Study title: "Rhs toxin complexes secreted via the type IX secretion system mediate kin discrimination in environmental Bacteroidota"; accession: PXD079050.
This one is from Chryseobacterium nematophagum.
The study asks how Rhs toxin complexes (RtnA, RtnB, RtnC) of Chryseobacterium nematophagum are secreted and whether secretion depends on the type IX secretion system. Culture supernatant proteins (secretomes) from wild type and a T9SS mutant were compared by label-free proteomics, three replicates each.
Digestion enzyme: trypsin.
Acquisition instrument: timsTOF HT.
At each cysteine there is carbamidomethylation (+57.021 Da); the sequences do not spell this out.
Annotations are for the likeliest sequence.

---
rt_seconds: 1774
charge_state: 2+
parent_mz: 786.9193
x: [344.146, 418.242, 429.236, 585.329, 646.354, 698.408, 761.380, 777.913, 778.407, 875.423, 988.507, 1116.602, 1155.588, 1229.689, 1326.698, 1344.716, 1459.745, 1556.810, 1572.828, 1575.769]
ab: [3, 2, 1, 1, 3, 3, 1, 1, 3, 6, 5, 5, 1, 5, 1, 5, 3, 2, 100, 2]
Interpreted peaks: y3 +KDR 418.24; y5 +ID 646.35; y6 +D 761.38; y7 +N 875.42; y8 +L 988.51; y9 +K 1116.60; y10 +L 1229.69; y11 +D 1344.72; y12 +D 1459.75; b3 +IDD 344.15; b5 +LK 585.33; b6 +L 698.41; b10 1155.59; y11-H2O 1326.70; prec-H2O^2 777.91; prec-NH3^2 778.41; prec 1572.83
Possible peptides: {"IDDLKLNDIDKDR": "99%"}
PTMs: none
Calculated mass: 1571.8155 Da
Precursor mass error: +5.4 ppm
Matched intensity: 96%
Precursor neutral mass: 1571.824 Da
Residues whose order the peaks leave open: I9-D10, K11-R13